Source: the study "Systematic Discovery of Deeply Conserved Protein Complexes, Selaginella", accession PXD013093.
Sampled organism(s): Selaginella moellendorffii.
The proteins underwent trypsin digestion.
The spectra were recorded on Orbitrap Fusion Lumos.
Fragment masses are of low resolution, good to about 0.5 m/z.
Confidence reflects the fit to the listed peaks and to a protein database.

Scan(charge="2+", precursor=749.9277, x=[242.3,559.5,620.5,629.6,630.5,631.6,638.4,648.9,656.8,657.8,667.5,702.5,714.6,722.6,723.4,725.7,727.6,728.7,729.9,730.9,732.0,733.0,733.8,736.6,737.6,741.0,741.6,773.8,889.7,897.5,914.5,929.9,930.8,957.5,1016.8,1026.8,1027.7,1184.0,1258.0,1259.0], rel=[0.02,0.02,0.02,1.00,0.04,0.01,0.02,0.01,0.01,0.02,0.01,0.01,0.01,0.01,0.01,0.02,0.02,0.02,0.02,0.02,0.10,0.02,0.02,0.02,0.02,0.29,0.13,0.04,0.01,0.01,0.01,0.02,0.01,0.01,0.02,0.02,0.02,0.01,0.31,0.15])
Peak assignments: 773.8 y7 | 1258.0 y13 | 629.6 y13++ | 741.0 p-H2O++ | 1259.0 y13 isotope
Plausible peptides:
#1 QIPGSSGVTLGELLK (probable)
Modified residues: none
Calculated mass: 1497.8403 Da
Precursor error: +0.4 ppm
Intensity explained: 69%
Bond coverage: 2 of 14